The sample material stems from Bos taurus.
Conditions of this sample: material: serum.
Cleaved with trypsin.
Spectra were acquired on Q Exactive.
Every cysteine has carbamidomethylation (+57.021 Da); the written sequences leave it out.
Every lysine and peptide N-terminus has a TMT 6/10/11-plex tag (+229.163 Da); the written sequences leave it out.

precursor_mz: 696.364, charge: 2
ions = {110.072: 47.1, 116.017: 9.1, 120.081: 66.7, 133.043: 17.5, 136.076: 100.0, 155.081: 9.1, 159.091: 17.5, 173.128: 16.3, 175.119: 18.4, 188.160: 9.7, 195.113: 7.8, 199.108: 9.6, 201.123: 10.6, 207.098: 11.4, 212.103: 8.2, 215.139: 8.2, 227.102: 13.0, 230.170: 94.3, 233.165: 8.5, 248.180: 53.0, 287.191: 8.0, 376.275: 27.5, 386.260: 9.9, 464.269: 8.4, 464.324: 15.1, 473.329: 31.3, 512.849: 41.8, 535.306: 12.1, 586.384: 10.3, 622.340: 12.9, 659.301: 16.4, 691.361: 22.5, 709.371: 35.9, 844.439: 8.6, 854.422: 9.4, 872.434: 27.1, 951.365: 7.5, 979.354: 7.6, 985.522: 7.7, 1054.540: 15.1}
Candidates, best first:
  YAASSYLSLTS (prob. 99%)
Mods: only the fixed ones | Elemental formula: C60[13C]4H99N12[15N]O21 | Calculated mass: 1390.7183 Da | Explained intensity: 42% | Bond coverage: 7 of 10 | Termini: one end was not made by the enzyme | Stretches of unproven order: Y1-A2, S8-L9, T10-S11
Identified fragments:
207.098 → y2
464.269 → b2
535.306 → b3
622.340 → b4
709.371 → b5
872.434 → b6
985.522 → b7
691.361 → b5-H2O
854.422 → b6-H2O
1054.540 → b8-H2O
844.439 → a6
136.076 → imm. Y
230.170 → tag ion